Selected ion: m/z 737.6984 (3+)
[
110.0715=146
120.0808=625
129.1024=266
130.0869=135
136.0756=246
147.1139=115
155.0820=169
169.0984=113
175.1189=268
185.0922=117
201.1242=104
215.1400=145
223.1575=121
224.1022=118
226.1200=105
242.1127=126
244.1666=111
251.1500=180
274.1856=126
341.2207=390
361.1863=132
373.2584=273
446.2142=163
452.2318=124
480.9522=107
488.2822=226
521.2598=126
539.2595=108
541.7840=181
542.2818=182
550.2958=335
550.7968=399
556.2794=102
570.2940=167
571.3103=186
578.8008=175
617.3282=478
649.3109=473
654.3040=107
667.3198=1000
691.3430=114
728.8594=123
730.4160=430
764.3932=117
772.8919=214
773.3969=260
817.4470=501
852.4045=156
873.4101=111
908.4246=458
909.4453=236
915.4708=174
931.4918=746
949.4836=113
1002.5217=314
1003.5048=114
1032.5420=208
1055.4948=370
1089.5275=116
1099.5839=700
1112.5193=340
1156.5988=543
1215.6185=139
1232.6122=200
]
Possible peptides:
1. HLNSSQPSGFGPANSLEDVVR | 0.99
PTMs: none; Molecular formula: C94H147N29O33; Error: +0.8 ppm; Bonds covered: 16 of 20; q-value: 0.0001; Neutral mass: 2210.073 Da
Peak annotations: 667.3198 is b6; 931.4918 is y8; 1099.5839 is y10; 120.0808 is imm F; 1156.5988 is y11; 817.4470 is y7; 617.3282 is y5; 649.3109 is b6-18; 908.4246 is b9; 730.4160 is y6; 550.7968 is y10^2+i; 1055.4948 is b10; 1112.5193 is b11; 550.2958 is y10^2; 1002.5217 is y9; 373.2584 is y3; 175.1189 is y1; 773.3969 is y15^2+i; 488.2822 is y4; 772.8919 is y15^2; 542.2818 is y10-17^2+i; 541.7840 is y10-17^2; 251.1500 is b2; 578.8008 is y11^2; 155.0820 is internal GP; 570.2940 is y11-17^2; 110.0715 is imm H; 274.1856 is y2; 242.1127 is internal PSG; 452.2318 is b4; 223.1575 is a2; 224.1022 is internal PSG-18; 185.0922 is internal PS; 169.0984 is internal PA; 539.2595 is b5; 226.1200 is internal QP; 201.1242 is internal SL

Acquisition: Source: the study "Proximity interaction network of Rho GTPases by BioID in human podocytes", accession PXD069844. The sample is from Homo sapiens. Recorded for this sample: material: immortalized podocytes, streptavidin pulldown; treatment: BioID bait Cdc42; genotype: wild type. The enzyme used for digestion was trypsin. The spectra were recorded on Orbitrap Fusion.